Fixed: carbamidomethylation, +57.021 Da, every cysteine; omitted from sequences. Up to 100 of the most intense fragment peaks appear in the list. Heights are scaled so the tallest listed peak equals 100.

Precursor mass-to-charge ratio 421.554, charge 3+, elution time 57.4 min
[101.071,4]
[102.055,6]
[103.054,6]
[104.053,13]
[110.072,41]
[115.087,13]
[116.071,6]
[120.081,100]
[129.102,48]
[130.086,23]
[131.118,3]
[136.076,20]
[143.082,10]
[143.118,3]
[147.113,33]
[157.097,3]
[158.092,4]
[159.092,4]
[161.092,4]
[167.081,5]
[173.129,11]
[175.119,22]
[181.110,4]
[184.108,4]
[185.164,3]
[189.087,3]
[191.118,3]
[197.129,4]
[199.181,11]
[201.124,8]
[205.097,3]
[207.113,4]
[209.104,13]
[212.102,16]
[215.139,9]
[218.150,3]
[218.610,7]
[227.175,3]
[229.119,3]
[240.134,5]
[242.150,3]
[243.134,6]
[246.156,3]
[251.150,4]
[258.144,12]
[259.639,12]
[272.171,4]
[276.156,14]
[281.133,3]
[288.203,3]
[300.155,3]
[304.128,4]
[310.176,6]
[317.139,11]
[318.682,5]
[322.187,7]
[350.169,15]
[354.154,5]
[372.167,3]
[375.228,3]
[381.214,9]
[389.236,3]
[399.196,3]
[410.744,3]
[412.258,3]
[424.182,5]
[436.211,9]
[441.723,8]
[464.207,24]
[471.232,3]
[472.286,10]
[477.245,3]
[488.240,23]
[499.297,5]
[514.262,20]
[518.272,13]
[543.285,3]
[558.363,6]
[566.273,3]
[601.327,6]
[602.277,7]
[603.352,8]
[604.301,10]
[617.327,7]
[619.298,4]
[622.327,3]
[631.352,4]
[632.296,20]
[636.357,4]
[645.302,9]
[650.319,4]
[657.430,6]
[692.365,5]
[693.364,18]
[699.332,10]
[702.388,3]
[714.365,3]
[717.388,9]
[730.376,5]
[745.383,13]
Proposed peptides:
1. RCFPAIHAYK (99%)
Mods: only the fixed ones; Theoretical neutral mass: 1261.6390 Da; Bond coverage: 8 of 9; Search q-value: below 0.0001; From protein: Choline transporter-like protein 2 (SLC44A2, Q8IWA5); Species: Homo sapiens; Residues the ladder does not order: R1-C2
Ion assignments: 110.072 = immonium H | 120.081 = immonium F | 129.102 = y1-H2O | 130.086 = y1-NH3 | 136.076 = immonium Y | 147.113 = y1 | 259.639 = y4^2 | 281.133 = b4^2 | 310.176 = y2 | 317.139 = b2 | 322.187 = AIH internal | 372.167 = HAY internal | 381.214 = y3 | 436.211 = a3 | 441.723 = b7^2 | 464.207 = b3 | 477.245 = b8^2 | 518.272 = y4 | 604.301 = a5 | 631.352 = y5 | 632.296 = b5 | 702.388 = y6 | 717.388 = a6 | 745.383 = b6

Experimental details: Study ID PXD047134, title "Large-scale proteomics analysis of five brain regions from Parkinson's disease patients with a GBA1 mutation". Biological source: Homo sapiens. The sample: material: brain tissue; clinical group: idiopathic Parkinson's disease. Cleavage enzyme: trypsin. The measurements used Q Exactive HF as the mass spectrometer and HCD for fragmentation.